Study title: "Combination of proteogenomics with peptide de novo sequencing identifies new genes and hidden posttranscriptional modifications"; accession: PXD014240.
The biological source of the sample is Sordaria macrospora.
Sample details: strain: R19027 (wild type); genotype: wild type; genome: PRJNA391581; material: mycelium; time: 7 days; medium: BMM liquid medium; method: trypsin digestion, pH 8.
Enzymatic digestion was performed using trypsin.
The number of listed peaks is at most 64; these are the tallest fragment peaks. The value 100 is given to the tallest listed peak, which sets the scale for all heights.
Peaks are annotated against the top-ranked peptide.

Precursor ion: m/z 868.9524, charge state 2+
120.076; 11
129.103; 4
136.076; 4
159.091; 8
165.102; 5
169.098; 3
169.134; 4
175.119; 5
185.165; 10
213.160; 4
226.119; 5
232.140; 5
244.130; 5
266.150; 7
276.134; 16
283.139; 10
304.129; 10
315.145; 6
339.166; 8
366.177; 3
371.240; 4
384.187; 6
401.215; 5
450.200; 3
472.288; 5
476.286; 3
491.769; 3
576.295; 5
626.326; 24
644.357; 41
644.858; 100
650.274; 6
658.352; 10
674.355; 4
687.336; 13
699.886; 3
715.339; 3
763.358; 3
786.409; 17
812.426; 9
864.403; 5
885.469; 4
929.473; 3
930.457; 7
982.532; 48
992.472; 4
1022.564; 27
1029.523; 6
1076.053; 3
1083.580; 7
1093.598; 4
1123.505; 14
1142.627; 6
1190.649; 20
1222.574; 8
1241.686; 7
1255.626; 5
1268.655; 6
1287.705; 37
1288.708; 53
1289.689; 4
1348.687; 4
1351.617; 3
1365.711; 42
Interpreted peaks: 175.119: y1 +R | 401.215: y3 +PE | 626.326: y5 +PQ | 812.426: y7 +SV | 1022.564: y9 +PI | 1093.598: y10 +A | 1190.649: y11 +P | 1287.705: y12 +P | 644.357: y12²⁺ | 450.200: b4 | 715.339: b7 +PPA | 384.187: y3-NH3 | 304.129: b3-H2O | 266.150: internal PPA | 476.286: internal PPAPI | 1288.708: y12+i
Interpretation: SSFQPPAPISVPQPER - very high
Formula: C78H121N21O24
From protein: Actin cytoskeleton-regulatory complex protein SLA1 (SMACR_00471, A0A8S9A407)
Measured neutral mass: 1735.890 Da
Probable second peptide in the scan: AEWQVMQTLSESDGR (2+), giving 232.140: y2 | 650.274: y6 | 763.358: y7 | 864.403: y8 | 1123.505: y10 | 1222.574: y11